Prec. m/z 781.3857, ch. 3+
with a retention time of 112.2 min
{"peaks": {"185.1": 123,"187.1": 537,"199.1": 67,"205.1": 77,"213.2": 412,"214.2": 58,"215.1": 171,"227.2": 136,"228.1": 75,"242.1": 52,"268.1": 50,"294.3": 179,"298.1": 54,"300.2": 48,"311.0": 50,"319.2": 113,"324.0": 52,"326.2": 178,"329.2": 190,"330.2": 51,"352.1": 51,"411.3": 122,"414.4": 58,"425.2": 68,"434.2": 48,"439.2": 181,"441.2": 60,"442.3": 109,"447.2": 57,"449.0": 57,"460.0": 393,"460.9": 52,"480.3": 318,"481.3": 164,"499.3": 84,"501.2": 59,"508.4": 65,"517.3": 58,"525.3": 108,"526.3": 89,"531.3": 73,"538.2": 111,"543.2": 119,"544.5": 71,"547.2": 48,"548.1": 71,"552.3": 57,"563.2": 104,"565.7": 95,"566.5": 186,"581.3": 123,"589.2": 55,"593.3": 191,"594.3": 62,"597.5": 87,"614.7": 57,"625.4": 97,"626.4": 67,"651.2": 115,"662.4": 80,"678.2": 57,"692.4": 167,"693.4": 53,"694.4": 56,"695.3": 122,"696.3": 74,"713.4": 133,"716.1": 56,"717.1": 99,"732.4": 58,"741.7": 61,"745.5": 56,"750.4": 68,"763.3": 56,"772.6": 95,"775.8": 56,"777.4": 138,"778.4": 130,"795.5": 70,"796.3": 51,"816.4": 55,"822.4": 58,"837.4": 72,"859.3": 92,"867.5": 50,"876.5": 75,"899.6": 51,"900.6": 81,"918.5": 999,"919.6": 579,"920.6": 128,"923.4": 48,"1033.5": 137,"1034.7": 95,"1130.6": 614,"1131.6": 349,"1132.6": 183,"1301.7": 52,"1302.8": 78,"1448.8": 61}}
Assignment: TLNLTC[Trioxidation]TVFGNPDPEVIWFK - probable, 90%
Mass error: +2.2 ppm
Matched intensity: 51%
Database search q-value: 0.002
Measured neutral mass: 2341.135 Da
Marked peaks: 187.1: a2+ | 215.1: b2+ | 294.3: y2+ | 329.2: b3+ | 411.3: y6++ | 442.3: b4+ | 460.0: y7++ | 480.3: y3+ | 517.3: y8++ | 525.3: b5-H2O+ | 543.2: b5+ | 565.7: y9++ | 593.3: y4+ | 594.3: y4+ isotope | 651.2: y11++ | 692.4: y5+ | 693.4: y5+ isotope | 694.4: b6+ | 777.4: b7-H2O+ | 795.5: b7+ | 900.6: y15++ | 918.5: y7+ | 919.6: y7+ isotope | 1033.5: y8+ | 1034.7: y8+ isotope | 1130.6: y9+ | 1131.6: y9+ isotope | 1301.7: y11+ | 1448.8: y12+

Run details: Sample organism: Homo sapiens. Cryosections lysed in SDS buffer with sonication, reduced (TCEP), alkylated (IAA), S-Trap trypsin digestion; nano-LC C18 120 min gradient, DIA acquisition on Orbitrap with iRT standards; MaxQuant library-based LFQ. The sample: material: skeletal muscle biopsy; clinical group: healthy (no neuromuscular disorder); extract: whole tissue protein lysate, tryptic digest. Proteins were digested with trypsin. Instrument and fragmentation method: Orbitrap Fusion Lumos, HCD. The fragment scans are low resolution (about ±0.5 m/z).